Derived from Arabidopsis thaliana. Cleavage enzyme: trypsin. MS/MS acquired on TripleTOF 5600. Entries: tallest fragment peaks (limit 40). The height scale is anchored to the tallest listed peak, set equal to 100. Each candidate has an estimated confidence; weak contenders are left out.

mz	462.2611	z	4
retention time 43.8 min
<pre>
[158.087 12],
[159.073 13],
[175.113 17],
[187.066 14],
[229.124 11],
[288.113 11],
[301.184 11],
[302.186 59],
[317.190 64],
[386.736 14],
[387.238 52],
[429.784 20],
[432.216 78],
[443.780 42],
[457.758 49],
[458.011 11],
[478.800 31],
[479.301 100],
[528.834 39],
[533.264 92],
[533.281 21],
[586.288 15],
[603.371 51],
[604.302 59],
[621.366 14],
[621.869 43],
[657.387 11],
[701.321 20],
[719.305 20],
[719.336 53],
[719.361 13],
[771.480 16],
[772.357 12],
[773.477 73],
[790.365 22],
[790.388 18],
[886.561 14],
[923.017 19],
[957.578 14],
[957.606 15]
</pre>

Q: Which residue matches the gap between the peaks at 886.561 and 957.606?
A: Taking the difference yields 71.045, in agreement with alanine (A), residue mass 71.037.

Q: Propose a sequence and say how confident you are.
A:
- (+144.10)-K(+144.10)ADIGIAVADATDAAR | almost certain, 99%

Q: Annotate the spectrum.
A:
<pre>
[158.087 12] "n/a",
[159.073 13] "n/a",
[175.113 17] "n/a",
[187.066 14] "n/a",
[229.124 11] "y2-NH3+",
[288.113 11] "n/a",
[301.184 11] "n/a",
[302.186 59] "b3++",
[317.190 64] "y3+",
[386.736 14] "n/a",
[387.238 52] "b5++",
[429.784 20] "n/a",
[432.216 78] "y4+",
[443.780 42] "b6++",
[457.758 49] "parent-H2O++++",
[458.011 11] "parent-NH3++++",
[478.800 31] "n/a",
[479.301 100] "b7++",
[528.834 39] "b8++",
[533.264 92] "y5+",
[533.281 21] "n/a",
[586.288 15] "y6-H2O+",
[603.371 51] "b3+",
[604.302 59] "y6+",
[621.366 14] "n/a",
[621.869 43] "b10++",
[657.387 11] "b11++",
[701.321 20] "y7-H2O+",
[719.305 20] "n/a",
[719.336 53] "y7+",
[719.361 13] "n/a",
[771.480 16] "n/a",
[772.357 12] "y8-H2O+",
[773.477 73] "b5+",
[790.365 22] "y8+",
[790.388 18] "n/a",
[886.561 14] "b6+",
[923.017 19] "n/a",
[957.578 14] "n/a",
[957.606 15] "b7+"
</pre>

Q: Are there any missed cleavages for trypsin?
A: 1 found, after K1.

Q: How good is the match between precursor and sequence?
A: Compared with the calculated m/z (462.2623), the error amounts to -2.5 ppm.

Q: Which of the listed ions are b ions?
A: b3, b5, b6, b7, b8, b10 and b11.

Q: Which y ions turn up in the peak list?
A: y3, y4, y5, y6, y7 and y8.